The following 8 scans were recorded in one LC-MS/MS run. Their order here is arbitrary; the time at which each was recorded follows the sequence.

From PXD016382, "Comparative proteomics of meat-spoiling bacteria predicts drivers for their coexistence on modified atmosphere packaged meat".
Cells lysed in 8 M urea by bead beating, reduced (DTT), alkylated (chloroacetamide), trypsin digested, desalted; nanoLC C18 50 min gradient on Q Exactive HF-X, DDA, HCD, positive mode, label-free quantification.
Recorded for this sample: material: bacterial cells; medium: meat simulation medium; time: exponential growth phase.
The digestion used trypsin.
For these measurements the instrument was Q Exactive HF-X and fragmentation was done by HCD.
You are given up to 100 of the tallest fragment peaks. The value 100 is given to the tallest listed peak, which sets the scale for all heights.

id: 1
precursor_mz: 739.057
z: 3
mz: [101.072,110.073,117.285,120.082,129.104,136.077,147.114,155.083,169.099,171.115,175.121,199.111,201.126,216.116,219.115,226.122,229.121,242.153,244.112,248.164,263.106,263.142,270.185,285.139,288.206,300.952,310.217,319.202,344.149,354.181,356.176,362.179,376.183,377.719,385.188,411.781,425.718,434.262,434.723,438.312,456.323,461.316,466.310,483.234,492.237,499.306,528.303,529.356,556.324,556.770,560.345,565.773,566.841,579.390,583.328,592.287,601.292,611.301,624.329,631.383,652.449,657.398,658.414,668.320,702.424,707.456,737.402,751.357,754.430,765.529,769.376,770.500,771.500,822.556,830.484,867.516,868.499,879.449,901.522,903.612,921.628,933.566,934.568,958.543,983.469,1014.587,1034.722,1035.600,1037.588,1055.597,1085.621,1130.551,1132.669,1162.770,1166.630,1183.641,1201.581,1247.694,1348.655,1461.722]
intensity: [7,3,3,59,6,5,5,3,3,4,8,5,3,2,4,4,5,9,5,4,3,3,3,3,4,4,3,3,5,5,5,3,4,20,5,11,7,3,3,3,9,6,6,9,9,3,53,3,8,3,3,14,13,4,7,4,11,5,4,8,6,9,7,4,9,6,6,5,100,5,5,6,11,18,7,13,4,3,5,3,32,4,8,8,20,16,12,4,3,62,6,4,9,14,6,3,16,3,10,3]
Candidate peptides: {"HFAPSAGTVDFAFLPTGGPGIR": "near certain, 99%"}
Identified fragments:
imm. H: 110.073
imm. F: 120.082
internal GP: 155.083
internal AP: 169.099
internal GI: 171.115
y(1): 175.121
internal PT: 199.111
internal TV: 201.126
internal FA: 219.115
internal DF: 263.106
b(2): 285.139
y(2): 288.206
b(3): 356.176
b(8)-H2O^2: 376.183
y(8)^2: 377.719
b(8)^2: 385.188
b(9)-H2O^2: 425.718
y(9)^2: 434.262
b(9)^2: 434.723
b(10)-H2O^2: 483.234
b(10)^2: 492.237
y(5): 499.306
y(6): 556.324
b(11)-H2O^2: 556.770
b(11)^2: 565.773
b(12)-H2O^2: 592.287
b(12)^2: 601.292
b(6): 611.301
b(7): 668.320
y(8)-NH3: 737.402
b(8)-H2O: 751.357
y(8): 754.430
b(8): 769.376
y(9): 867.516
b(10): 983.469
y(10): 1014.587
y(11): 1085.621
b(11): 1130.551
b(12): 1201.581
b(13): 1348.655
b(14): 1461.722
Recorded at 57.1 min

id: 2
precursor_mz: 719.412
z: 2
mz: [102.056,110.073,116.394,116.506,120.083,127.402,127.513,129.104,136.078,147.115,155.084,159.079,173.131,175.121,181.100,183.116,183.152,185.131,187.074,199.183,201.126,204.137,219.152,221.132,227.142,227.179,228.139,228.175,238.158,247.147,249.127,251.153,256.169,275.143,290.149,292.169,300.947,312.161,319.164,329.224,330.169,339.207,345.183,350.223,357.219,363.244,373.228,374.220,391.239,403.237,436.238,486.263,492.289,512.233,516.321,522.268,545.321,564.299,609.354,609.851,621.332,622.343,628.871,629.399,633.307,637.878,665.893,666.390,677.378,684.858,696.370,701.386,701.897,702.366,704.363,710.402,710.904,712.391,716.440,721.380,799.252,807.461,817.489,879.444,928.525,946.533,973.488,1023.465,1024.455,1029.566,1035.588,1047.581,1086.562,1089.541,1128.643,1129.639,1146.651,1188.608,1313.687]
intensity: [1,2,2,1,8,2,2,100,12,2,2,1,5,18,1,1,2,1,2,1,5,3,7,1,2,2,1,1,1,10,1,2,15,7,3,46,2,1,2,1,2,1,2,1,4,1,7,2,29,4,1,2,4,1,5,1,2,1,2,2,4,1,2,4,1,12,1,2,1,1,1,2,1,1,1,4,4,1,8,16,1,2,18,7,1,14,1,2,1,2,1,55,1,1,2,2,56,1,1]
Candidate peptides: {"YKVTETSLLLDR": "near certain, 99%"}
Identified fragments:
imm. E: 102.056
imm. Y: 136.078
internal VT-CO: 173.131
y(1): 175.121
internal VT-H2O: 183.116
internal LL-CO: 199.183
internal VT: 201.126
internal LL: 227.179
internal KV: 228.175
b(2)-NH3: 275.143
y(2): 290.149
b(2): 292.169
internal VTE-H2O: 312.161
internal KVT: 329.224
internal VTE: 330.169
a(3): 363.244
b(3)-H2O: 373.228
b(3): 391.239
y(3): 403.237
b(4): 492.289
y(4): 516.321
b(5): 621.332
y(11)-H2O^2: 628.871
y(11)^2: 637.878
precursor-H2O^2: 710.402
precursor-NH3^2: 710.904
y(6): 716.440
y(7): 817.489
y(8)-H2O: 928.525
y(8): 946.533
y(9)-H2O: 1029.566
b(9): 1035.588
y(9): 1047.581
y(10)-H2O: 1128.643
y(10)-H2O+i: 1129.639
y(10): 1146.651
Recorded at 45.1 min

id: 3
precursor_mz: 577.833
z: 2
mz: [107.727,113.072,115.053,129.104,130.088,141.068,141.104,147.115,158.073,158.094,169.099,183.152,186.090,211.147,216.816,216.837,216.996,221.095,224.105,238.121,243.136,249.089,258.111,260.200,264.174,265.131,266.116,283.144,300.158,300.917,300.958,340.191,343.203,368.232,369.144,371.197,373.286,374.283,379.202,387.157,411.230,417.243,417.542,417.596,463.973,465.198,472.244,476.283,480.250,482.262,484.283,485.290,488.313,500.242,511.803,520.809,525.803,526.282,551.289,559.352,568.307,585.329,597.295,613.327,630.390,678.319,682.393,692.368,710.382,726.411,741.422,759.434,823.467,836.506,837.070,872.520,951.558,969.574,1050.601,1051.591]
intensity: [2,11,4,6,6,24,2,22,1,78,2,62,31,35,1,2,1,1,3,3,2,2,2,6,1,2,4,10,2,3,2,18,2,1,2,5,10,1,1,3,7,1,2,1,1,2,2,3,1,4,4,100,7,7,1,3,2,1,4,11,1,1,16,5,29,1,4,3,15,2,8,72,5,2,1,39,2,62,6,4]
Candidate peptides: {"NAPLEAADLIK": "near certain, 99%"}
Identified fragments:
y(1)-H2O: 129.104
y(1)-NH3: 130.088
internal AP-CO: 141.104
y(1): 147.115
a(2): 158.094
internal AP: 169.099
internal PL-CO: 183.152
b(2): 186.090
internal PL: 211.147
internal LE: 243.136
internal AAD: 258.111
y(2): 260.200
b(3)-H2O: 265.131
b(3)-NH3: 266.116
b(3): 283.144
internal ADL: 300.158
internal PLE: 340.191
internal AADL: 371.197
y(3): 373.286
b(4)-NH3: 379.202
internal EAAD: 387.157
internal APLE: 411.230
y(9)-H2O^2: 476.283
y(9)^2: 485.290
y(4): 488.313
y(10)-H2O^2: 511.803
y(10)^2: 520.809
y(5): 559.352
internal PLEAAD: 597.295
y(6): 630.390
y(7)-H2O: 741.422
y(7): 759.434
y(8): 872.520
y(9)-H2O: 951.558
y(9): 969.574
Recorded at 49.1 min

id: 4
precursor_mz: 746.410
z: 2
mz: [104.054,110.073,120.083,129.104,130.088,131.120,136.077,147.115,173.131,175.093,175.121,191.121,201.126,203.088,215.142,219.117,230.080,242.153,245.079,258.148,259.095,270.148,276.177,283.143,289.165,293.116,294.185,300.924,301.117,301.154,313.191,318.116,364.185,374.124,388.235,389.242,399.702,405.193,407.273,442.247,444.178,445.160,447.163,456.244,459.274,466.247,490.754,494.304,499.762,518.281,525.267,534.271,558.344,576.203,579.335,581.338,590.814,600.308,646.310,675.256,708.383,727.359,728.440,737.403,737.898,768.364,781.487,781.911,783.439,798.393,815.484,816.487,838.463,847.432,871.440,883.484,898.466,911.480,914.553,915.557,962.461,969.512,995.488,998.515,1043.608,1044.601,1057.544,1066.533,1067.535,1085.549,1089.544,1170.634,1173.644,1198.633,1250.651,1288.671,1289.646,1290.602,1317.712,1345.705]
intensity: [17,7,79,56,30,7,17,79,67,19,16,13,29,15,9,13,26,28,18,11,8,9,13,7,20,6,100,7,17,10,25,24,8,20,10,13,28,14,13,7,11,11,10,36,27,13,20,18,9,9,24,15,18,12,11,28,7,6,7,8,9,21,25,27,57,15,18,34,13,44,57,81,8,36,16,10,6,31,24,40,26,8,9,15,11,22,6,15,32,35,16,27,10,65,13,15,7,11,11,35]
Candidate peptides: {"RVNNNEAISSLFK": "near certain, 99%"}
Identified fragments:
imm. F: 120.083
y(1)-H2O: 129.104
y(1)-NH3: 130.088
y(1): 147.115
y(2)-H2O: 276.177
y(2): 294.185
b(6)^2: 364.185
b(7)^2: 399.702
y(3): 407.273
b(8)^2: 456.244
b(9)-H2O^2: 490.754
y(4): 494.304
b(9)^2: 499.762
b(10)-H2O^2: 534.271
y(5): 581.338
b(11)-H2O^2: 590.814
b(6): 727.359
precursor-H2O^2: 737.403
precursor-NH3^2: 737.898
b(7): 798.393
a(8): 883.484
b(8): 911.480
b(9): 998.515
b(10)-H2O: 1067.535
b(10): 1085.549
a(11): 1170.634
b(11): 1198.633
a(12): 1317.712
b(12): 1345.705
Another precursor seems to contribute: MADEEVSGLVAVNR, 2+, precursor 745.38. Ions: y(1) 175.121, b(2) 203.088, y(2) 289.165, b(3) 318.116, y(3) 388.235, b(4) 447.163, y(4) 459.274, y(5) 558.344, b(5) 576.203, y(8) 815.484, y(9) 914.553
Recorded at 45.3 min

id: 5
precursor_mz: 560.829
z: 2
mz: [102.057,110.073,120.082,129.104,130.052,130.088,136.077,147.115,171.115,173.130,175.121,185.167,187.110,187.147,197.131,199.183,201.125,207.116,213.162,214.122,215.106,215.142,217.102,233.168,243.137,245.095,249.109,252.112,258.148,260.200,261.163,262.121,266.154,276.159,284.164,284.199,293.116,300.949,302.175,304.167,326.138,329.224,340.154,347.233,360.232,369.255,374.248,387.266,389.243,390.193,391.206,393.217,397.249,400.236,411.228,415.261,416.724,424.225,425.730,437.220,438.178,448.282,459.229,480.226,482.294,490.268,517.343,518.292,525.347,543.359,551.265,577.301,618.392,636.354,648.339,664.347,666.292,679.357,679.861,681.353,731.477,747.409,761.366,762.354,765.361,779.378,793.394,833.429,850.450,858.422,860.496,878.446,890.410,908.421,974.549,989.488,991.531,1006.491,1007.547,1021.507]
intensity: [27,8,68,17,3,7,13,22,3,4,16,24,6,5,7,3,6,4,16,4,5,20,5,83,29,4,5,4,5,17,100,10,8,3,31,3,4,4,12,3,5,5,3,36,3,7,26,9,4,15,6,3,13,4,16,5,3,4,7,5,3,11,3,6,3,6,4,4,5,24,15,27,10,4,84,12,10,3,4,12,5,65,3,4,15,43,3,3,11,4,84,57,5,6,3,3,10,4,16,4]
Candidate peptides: {"IFLVASVSER": "near certain, 99%"}
Identified fragments:
imm. E: 102.057
imm. F: 120.082
internal VA: 171.115
y(1): 175.121
internal LV-CO: 185.167
internal SV: 187.110
internal LV: 213.162
a(2): 233.168
internal VAS: 258.148
b(2): 261.163
internal LVA: 284.199
y(2): 304.167
internal FLV: 360.232
b(3): 374.248
y(4): 490.268
y(5): 577.301
y(6): 648.339
y(7): 747.409
y(8): 860.496
Recorded at 49.9 min

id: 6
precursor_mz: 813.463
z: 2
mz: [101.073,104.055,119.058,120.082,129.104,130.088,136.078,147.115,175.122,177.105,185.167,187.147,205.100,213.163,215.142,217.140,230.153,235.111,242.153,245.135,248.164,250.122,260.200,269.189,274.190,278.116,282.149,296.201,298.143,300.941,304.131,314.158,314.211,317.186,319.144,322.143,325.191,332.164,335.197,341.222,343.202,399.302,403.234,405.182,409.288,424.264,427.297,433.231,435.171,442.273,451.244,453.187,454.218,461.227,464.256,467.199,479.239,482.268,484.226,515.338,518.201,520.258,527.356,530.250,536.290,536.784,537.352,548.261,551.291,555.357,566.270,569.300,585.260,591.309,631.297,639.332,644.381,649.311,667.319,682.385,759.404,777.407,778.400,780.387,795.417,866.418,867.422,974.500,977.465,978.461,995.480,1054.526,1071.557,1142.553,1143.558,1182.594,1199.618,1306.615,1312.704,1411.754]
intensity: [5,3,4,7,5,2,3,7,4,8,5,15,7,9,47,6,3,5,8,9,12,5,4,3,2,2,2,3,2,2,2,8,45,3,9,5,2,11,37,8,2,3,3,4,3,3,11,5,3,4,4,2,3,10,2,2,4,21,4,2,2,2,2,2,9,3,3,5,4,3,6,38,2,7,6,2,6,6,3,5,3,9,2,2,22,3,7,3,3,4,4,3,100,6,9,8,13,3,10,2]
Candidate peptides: {"TLVLQPNTDEQIVR": "very likely, 90%"}
Identified fragments:
imm. Q: 101.073
y(1): 175.122
a(2): 187.147
b(2): 215.142
y(2): 274.190
b(3)-H2O: 296.201
b(3): 314.211
internal VLQ: 341.222
a(4): 399.302
b(4)-H2O: 409.288
b(4): 427.297
y(8)-NH3^2: 479.239
y(4): 515.338
b(5)-H2O: 537.352
b(5): 555.357
y(10)-H2O^2: 591.309
y(5): 644.381
y(6): 759.404
y(8): 974.500
y(9)-NH3: 1054.526
y(9): 1071.557
y(10)-NH3: 1182.594
y(10): 1199.618
y(11): 1312.704
Recorded at 46.8 min

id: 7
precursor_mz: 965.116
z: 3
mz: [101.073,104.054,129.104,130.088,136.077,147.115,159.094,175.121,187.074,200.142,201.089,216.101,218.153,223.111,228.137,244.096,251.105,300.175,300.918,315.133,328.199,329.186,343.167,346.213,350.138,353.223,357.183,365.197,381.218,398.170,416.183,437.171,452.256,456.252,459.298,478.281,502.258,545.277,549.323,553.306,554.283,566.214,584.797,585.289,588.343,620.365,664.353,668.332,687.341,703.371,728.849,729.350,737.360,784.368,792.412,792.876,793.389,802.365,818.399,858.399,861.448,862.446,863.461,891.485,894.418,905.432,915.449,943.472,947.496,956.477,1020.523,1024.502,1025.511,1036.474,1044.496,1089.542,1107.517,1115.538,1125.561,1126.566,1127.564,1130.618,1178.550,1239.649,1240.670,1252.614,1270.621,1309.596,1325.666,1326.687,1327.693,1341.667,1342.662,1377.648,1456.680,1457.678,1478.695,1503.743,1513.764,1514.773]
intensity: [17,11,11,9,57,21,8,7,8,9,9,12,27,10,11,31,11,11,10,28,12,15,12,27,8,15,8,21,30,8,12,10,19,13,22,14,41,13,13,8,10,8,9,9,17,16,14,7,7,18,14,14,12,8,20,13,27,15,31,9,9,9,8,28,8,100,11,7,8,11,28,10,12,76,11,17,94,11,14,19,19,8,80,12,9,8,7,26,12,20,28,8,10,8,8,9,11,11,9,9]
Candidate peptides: {"LNHIADQVESYADQMAAMSDDELQAK": "near certain, 99%"}
Identified fragments:
imm. Q: 101.073
imm. M: 104.054
y(1)-H2O: 129.104
y(1)-NH3: 130.088
imm. Y: 136.077
y(1): 147.115
internal AD: 187.074
a(2): 200.142
internal DQ-CO: 216.101
y(2): 218.153
internal SY-CO: 223.111
b(2): 228.137
internal DQ: 244.096
internal SY: 251.105
internal ADQ: 315.133
y(3)-H2O: 328.199
y(3)-NH3: 329.186
internal DQV: 343.167
y(3): 346.213
internal YAD: 350.138
internal QVE: 357.183
b(3): 365.197
internal SYAD: 437.171
y(4): 459.298
b(4): 478.281
b(10)-H2O^2: 545.277
b(5): 549.323
b(10)^2: 554.283
y(5): 588.343
b(6): 664.353
y(6): 703.371
b(13)^2: 728.849
b(13)^2+i: 729.350
b(14)-NH3^2: 784.368
b(7): 792.412
b(14)^2: 792.876
y(7): 818.399
b(15)^2: 858.399
b(8): 891.485
y(8): 905.432
b(9): 1020.523
y(9): 1036.474
b(10)-H2O: 1089.542
y(10): 1107.517
y(11): 1178.550
b(11)-H2O: 1252.614
b(11): 1270.621
y(12): 1309.596
b(12): 1341.667
b(12)+i: 1342.662
b(13): 1456.680
b(13)+i: 1457.678
Recorded at 58.0 min

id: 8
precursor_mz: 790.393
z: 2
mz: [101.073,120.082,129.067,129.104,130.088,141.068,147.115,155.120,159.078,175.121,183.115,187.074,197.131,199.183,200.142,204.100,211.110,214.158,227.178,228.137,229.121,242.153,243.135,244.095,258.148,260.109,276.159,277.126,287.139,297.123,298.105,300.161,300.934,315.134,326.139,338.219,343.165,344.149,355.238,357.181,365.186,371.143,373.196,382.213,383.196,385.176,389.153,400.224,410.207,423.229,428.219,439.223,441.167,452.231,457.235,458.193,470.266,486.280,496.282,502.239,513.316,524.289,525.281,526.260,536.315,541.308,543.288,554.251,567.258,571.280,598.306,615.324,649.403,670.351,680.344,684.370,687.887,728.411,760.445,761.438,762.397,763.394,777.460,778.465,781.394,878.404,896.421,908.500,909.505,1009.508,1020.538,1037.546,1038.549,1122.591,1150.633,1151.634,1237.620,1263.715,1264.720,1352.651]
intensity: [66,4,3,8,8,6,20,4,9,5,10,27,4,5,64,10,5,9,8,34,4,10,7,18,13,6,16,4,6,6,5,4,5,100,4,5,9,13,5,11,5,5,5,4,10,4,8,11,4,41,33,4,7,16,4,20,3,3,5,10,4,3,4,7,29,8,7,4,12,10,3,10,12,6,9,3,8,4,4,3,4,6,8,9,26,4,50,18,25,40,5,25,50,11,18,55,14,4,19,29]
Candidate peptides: {"NLDDLLDTIDNYR": "near certain, 99%"}
Identified fragments:
y(1): 175.121
a(2): 200.142
b(2)-NH3: 211.110
b(2): 228.137
b(3)-NH3: 326.139
b(3): 343.165
internal LDD: 344.149
b(4)-NH3: 441.167
y(3): 452.231
internal LDDL: 457.235
b(4): 458.193
a(5): 543.288
b(5)-NH3: 554.251
y(4): 567.258
b(5): 571.280
y(5): 680.344
b(6): 684.370
y(6): 781.394
y(7)-H2O: 878.404
y(7): 896.421
y(8): 1009.508
y(9): 1122.591
y(10): 1237.620
y(11): 1352.651
Another precursor seems to contribute: ADQLLEMQILFEK, 2+, precursor 789.43. Ions: y(1) 147.115, b(2) 187.074, y(2) 276.159, b(3) 315.134, y(3) 423.229, b(4) 428.219, y(4) 536.315, b(5) 541.308, y(5) 649.403, b(6) 670.351, y(6) 777.460, y(7) 908.500, y(8) 1037.546, y(9) 1150.633, y(10) 1263.715
Recorded at 61.6 min